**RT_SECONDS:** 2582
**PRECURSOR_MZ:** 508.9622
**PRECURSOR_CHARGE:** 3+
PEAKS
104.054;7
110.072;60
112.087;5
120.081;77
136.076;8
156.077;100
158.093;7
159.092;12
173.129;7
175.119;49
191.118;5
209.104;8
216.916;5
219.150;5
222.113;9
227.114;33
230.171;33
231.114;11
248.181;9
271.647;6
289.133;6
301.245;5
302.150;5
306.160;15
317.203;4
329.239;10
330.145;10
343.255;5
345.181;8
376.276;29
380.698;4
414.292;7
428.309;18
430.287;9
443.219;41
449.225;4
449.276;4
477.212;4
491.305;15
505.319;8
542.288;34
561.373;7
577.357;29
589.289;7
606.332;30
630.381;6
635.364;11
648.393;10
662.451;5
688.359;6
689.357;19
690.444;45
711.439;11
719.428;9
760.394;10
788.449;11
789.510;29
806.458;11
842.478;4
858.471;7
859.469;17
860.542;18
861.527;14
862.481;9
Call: (tmt)-AIFSASIDDK(tmt) (98%)
Mods: a TMT 6/10/11-plex tag on the N-terminus and a TMT 6/10/11-plex tag on K10; Monoisotopic mass: 1523.8601 Da; Precursor mass error: +3.1 ppm; Backbone bonds with an ion: 7 of 9; Source protein: Very low-density lipoprotein receptor (Vldlr, P98166); Position in protein: 492-501; Precursor neutral mass: 1523.865 Da
Ions assigned: {"120.08": "imm F", "230.17": "cleaved tag", "376.28": "y1+", "414.29": "b2+", "491.31": "y2+", "606.33": "y3+", "630.38": "b4-H2O+", "648.39": "b4+", "719.43": "b5+", "788.45": "b6-H2O+", "806.46": "b6+", "859.47": "y6-H2O+"}

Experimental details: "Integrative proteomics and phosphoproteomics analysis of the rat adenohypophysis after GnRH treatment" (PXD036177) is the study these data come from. The origin of the sample is Rattus norvegicus. The sample: material: adenohypophysis; multiplexed conditions: negative control and GnRH (gonadorelin) treated. Digestion: trypsin. Instrument and fragmentation method: Q Exactive HF, HCD.